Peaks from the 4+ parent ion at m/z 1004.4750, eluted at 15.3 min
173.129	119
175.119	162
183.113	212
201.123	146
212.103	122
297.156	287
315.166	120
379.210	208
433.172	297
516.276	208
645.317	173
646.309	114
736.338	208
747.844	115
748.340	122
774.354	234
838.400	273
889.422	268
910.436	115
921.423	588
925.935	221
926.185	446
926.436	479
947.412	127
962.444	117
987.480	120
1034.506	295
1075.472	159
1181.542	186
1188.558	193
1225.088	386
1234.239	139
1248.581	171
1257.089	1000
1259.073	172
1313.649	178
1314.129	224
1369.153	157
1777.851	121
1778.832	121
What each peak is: 173.129 is a2 | 175.119 is y1 | 183.113 is b2-H2O | 201.123 is b2 | 212.103 is NP internal | 297.156 is b3-H2O | 315.166 is b3 | 379.210 is y3 | 433.172 is PGYD internal | 645.317 is y5 | 747.844 is y12^2 | 748.340 is y12^2 13C | 774.354 is y6 | 838.400 is y22^3 | 889.422 is y15^2 | 921.423 is y7 | 925.935 is y33^4 | 926.185 is y33^4 13C | 926.436 is y33^4 13C2 | 1034.506 is y8 | 1181.542 is y9 | 1225.088 is y22-CH4SO^2 | 1234.239 is y33^3 | 1248.581 is y22-NH3^2 | 1257.089 is y22^2 | 1369.153 is y24-NH3^2 | 1777.851 is y15
Possible identities: {"VTNPGYDTENGIQLPGTSHQQPSVGQQM(ox)IFEEHGFR": "good"}
Modified residues: oxidation on M28 | Theoretical neutral mass: 4013.8602 Da | Matched intensity: 77% | Bonds covered: 12 of 35 | Termini: one end was not made by the enzyme | Order not shown by the fragments: V1-T2, P4-L14, P15-Q21, P22-V24, G25-Q27, E32-H33, G34-F35

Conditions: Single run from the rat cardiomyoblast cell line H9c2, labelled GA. Experimental condition: strain: H9c2. The proteins were cleaved with trypsin. Fragmentation | HCD.